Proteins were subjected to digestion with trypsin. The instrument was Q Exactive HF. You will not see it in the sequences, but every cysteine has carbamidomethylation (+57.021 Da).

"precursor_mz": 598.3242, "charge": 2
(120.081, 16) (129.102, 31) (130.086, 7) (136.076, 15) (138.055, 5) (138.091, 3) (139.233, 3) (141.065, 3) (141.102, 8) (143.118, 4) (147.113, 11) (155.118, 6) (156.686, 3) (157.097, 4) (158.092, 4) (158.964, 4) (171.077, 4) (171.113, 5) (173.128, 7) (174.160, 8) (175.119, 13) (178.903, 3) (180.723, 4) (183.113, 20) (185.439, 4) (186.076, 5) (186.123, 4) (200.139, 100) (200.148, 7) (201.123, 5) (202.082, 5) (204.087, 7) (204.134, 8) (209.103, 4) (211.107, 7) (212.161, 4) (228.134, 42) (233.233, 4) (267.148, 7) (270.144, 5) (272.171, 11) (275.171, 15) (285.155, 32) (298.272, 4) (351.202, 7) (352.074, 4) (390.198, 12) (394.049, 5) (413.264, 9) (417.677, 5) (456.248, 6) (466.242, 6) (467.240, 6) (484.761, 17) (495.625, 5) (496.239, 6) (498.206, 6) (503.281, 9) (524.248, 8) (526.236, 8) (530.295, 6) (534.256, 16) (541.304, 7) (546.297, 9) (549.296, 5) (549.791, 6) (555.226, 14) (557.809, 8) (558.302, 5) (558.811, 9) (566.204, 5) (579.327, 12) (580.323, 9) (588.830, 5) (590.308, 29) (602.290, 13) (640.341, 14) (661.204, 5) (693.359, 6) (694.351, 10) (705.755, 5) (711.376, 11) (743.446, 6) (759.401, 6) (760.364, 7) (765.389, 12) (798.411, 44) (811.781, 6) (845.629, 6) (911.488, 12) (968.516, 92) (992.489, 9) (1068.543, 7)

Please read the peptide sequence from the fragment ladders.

The uncharged mass of the precursor at m/z 598.3242 (2+) is 1194.634 Da.

y series, read from the C-terminus, starting from water plus a proton (19.018):
y1 147.113: +128.095 = K
y2 204.134: +57.021 = G
y3 275.171: +71.037 = A
y4 390.198: +115.027 = D
y5 503.281: +113.083 = L/I
y6 640.341: +137.060 = H
y7 711.376: +71.035 = A
y8 798.411: +87.035 = S
y9 911.488: +113.077 = L/I
y10 968.516: +57.028 = G
From the last y ion up to MH+: 227.13 = a mass that would fit A + R, or L/I + N, or Q + V

b ions: N-terminus first, starting mass one proton (1.007):
b2 228.134: +227.127 = a mass that would fit A + R, or L/I + N, or Q + V
b3 285.155: +57.021 = G

That gives [227.127 Da]GLSAHLDAGK; these steps do not settle the rest. Leu and Ile weigh the same, so both are written L.

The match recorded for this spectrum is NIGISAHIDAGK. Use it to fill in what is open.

Gap 227.127 -> NI (227.127)
Whole peptide: calculated 1194.636 Da, measured 1194.634.

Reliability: almost certain, 99%
Fragment matches: y1-H2O = 129.102 | y1-NH3 = 130.086 | internal IG-CO = 143.118 | y1 = 147.113 | internal IG = 171.113 | internal IS-CO = 173.128 | internal IS-H2O = 183.113 | y2-H2O = 186.123 | a2 = 200.139 | internal IS = 201.123 | y2 = 204.134 | internal AH = 209.103 | b2-NH3 = 211.107 | b2 = 228.134 | b3-H2O = 267.148 | y3 = 275.171 | b3 = 285.155 | y4 = 390.198 | y9 2+ = 456.248 | y10 2+ = 484.761 | y5 = 503.281 | y11 2+ = 541.304 | y6 = 640.341 | y7-NH3 = 694.351 | y7 = 711.376 | y8 = 798.411 | y9 = 911.488 | y10 = 968.516